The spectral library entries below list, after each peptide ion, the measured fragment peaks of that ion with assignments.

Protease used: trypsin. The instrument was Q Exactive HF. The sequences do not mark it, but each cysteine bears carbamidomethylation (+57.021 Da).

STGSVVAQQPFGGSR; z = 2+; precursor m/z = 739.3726
129.102	27
130.085	5
136.076	28
143.081	5
147.113	11
157.134	7
161.092	4 "a2"
171.078	4 "b2-H2O"
175.119	7 "y1"
186.124	16
187.108	6
189.087	9 "b2"
204.134	83
215.139	4
225.124	7
226.119	6 "GSV-H2O internal"
228.098	12 "b3-H2O"
243.134	28
244.131	4 "GSV internal"
246.109	4 "b3"
265.118	28
293.113	100
293.155	5
297.118	6
300.155	9
315.128	16 "b4-H2O"
315.167	42
327.166	4
333.136	7 "b4"
333.178	59
354.169	4
372.175	8
376.193	6 "y4"
386.204	5
396.188	14
404.212	4 "a5"
406.197	31
414.198	17 "b5-H2O"
428.251	4
429.255	5
432.205	6 "b5"
446.262	68
495.254	4
507.243	6
535.239	16
557.296	5
560.273	4
575.306	10
576.298	5
593.271	5
620.314	42 "y6"
720.358	8
730.369	5 "b8"
731.349	6 "y7-NH3"
748.379	17 "y7"
766.306	4
858.430	6 "b9"
859.410	9 "y8-NH3"
876.429	27 "y8"
947.470	71 "y9"
1046.542	57 "y10"
1145.612	11 "y11"
1232.634	4 "y12"
1289.674	9 "y13"
Confidence in the match: confident, 99%

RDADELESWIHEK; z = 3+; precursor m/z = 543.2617
120.081	68
129.102	70 "y1-H2O"
130.066	8 "y2-NH3^2"
130.086	34 "y1-NH3"
136.076	100
147.113	66 "y1"
159.092	22 "immonium W"
175.119	9
175.480	6
183.113	17
191.117	6
193.096	26
201.123	9
207.113	12 "y3^2"
211.108	8
228.135	9
235.082	7
235.108	7
246.125	6
252.109	12
260.197	58
262.119	19
263.102	8
267.109	7
278.115	13
355.684	7
364.200	8
365.198	14
375.226	13
377.146	15
382.200	7
391.205	12 "y6-H2O^2"
399.718	20
413.214	22 "y3"
458.196	28 "b4"
481.750	9
495.244	6
522.292	16
526.296	15 "y4"
540.210	12
559.249	7 "a5"
587.242	59 "b5"
588.238	12
588.339	9
591.291	7
608.299	9
620.309	7
636.339	21
661.859	8
672.334	10 "a6"
696.370	7
700.330	39 "b6"
705.374	37
712.374	8 "y5"
799.406	55 "y6"
810.550	7
826.421	9
829.375	9 "b7"
870.435	7
889.396	6
898.391	7 "b8-H2O"
910.441	8 "y7-H2O"
928.459	11 "y7"
1132.536	6
Confidence in the match: confident, 99%

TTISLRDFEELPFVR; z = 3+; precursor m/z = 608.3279
120.081	32 "immonium F"
124.372	6
129.102	15
130.066	8
130.086	49
136.076	15
143.118	8
157.097	19
159.076	7
173.128	8 "IS-CO internal"
175.108	37 "a2"
175.123	13
185.093	12 "b2-H2O"
187.145	12
201.124	9 "IS internal"
203.103	32 "b2"
259.659	15 "y4^2"
268.400	7
421.257	7 "y3"
501.284	13 "y4-NH3"
518.306	65 "y4"
631.396	19 "y5"
711.381	7
727.363	9
748.349	7
754.398	100 "y12^2"
760.434	13 "y6"
802.431	10 "y13-NH3^2"
810.939	100 "y13^2"
840.458	15
861.456	34 "y14^2"
861.970	15
877.406	14
990.494	19
1063.531	11 "b9"
1103.572	9
1192.588	22 "b10"
1228.805	7
1454.817	7
Confidence in the match: confident, 99%

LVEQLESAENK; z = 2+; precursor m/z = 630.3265
120.081	35
129.066	10
129.102	99 "y1-H2O"
130.087	18 "y1-NH3"
136.076	15
147.113	24 "y1"
172.036	9
175.120	28
185.165	100 "a2"
191.793	8
213.161	44 "b2"
222.497	8
240.099	15
258.108	11
261.158	24 "y2"
264.875	8
283.179	9
291.170	13
353.187	10
357.172	9
362.205	11
368.198	8
376.185	12
377.194	11
392.215	10
402.284	51
447.218	11
475.294	13
533.252	19
539.280	22
548.272	26 "y5"
609.306	10
613.372	24
623.334	12
659.325	10
677.320	32 "y6"
748.366	10
790.398	28 "y7"
791.411	15
799.387	11
901.443	14 "y8-NH3"
918.462	10 "y8"
919.469	11 "y8 isotope"
928.467	9
1009.092	10
1047.495	54 "y9"
1048.519	28
Confidence in the match: confident, 99%